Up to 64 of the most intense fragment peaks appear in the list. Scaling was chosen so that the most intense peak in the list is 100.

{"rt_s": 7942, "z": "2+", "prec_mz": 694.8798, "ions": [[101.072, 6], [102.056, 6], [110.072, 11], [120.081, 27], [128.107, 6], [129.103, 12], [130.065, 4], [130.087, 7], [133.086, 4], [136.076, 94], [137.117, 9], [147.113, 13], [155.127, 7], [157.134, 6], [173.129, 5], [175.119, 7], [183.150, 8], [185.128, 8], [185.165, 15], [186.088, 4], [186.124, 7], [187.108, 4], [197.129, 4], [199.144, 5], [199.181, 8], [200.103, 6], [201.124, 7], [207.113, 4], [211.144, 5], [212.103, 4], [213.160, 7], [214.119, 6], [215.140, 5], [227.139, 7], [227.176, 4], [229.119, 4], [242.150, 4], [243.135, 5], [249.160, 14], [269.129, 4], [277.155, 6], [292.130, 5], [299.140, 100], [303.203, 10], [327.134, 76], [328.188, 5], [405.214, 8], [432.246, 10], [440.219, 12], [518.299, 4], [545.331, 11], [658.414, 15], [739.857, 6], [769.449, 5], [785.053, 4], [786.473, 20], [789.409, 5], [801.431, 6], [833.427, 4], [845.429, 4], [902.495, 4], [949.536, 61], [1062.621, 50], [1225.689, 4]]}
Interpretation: YYIYQIIQ(+0.98)GVK (99%)
Calculated mass: 1387.7388 Da | Matched intensity: 70% | Bonds covered: 9 of 10 | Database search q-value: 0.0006 | Protein's organism: Drosophila melanogaster | Order not shown by the fragments: G9-V10
Peak assignments: 101.072 (Imm-Q) | 129.103 (y1-H2O) | 130.087 (y1-NH3) | 136.076 (Imm-Y) | 147.113 (y1) | 199.181 (int II-CO) | 215.140 (int IQ(+0.98)-CO) | 227.176 (int II) | 242.150 (int QI) | 243.135 (int IQ(+0.98)) | 249.160 (int YI-CO) | 277.155 (int YI) | 292.130 (int YQ) | 299.140 (a2) | 303.203 (y3) | 327.134 (b2) | 405.214 (int IYQ) | 432.246 (y4) | 440.219 (b3) | 518.299 (int IYQI) | 545.331 (y5) | 658.414 (y6) | 769.449 (y7-NH3) | 786.473 (y7) | 949.536 (y8) | 1062.621 (y9) | 1225.689 (y10)

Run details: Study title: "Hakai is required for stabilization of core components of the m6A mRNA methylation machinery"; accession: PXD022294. The sample comes from Drosophila melanogaster. The sample: strain: S2R+; material: cells; silac mix: Hakai knockdown (heavy) vs lacZ control knockdown (light), forward. Protease for the digest: trypsin. Note that the data were acquired on Q Exactive Plus with HCD fragmentation.